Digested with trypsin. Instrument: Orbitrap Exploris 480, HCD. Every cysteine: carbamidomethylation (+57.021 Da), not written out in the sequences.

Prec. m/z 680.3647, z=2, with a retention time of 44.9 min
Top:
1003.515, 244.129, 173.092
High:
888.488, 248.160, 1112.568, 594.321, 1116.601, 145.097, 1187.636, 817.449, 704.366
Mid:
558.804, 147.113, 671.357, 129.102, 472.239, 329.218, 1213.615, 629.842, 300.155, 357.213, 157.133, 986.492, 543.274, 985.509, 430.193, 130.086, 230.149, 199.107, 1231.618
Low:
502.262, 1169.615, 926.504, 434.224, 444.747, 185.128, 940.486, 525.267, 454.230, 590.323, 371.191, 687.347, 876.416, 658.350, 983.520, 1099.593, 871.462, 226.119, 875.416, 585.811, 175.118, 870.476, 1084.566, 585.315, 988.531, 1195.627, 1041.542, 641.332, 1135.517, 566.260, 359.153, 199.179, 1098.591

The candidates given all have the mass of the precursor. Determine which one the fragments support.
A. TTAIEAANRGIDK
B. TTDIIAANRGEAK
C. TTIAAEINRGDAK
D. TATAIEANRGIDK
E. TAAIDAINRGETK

TAAIDAINRGETK, choice E.

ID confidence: 0.99
What each peak is: 129.10 (y1-H2O), 130.09 (y1-NH3), 145.10 (a2), 147.11 (y1), 157.13 (internal AI-CO), 173.09 (b2), 185.13 (internal AI), 226.12 (b3-H2O), 230.15 (y2-H2O), 244.13 (b3), 248.16 (y2), 300.16 (internal AID), 329.22 (a4), 357.21 (b4), 371.19 (internal AAID), 434.22 (y4), 444.75 (y8^2), 454.23 (b5-H2O), 472.24 (b5), 502.26 (y9^2), 525.27 (b6-H2O), 543.27 (b6), 558.80 (y10^2), 585.32 (y11-H2O^2), 585.81 (y11-NH3^2), 590.32 (y5), 594.32 (y11^2), 629.84 (y12^2), 671.36 (prec-H2O^2), 687.35 (y6-NH3), 704.37 (y6), 817.45 (y7), 870.48 (y8-H2O), 871.46 (y8-NH3), 888.49 (y8), 926.50 (b9), 983.52 (b10), 985.51 (y9-H2O), 986.49 (y9-NH3), 1003.52 (y9), 1084.57 (a11), 1098.59 (y10-H2O), 1112.57 (b11), 1116.60 (y10), 1169.62 (y11-H2O), 1187.64 (y11), 1213.62 (b12)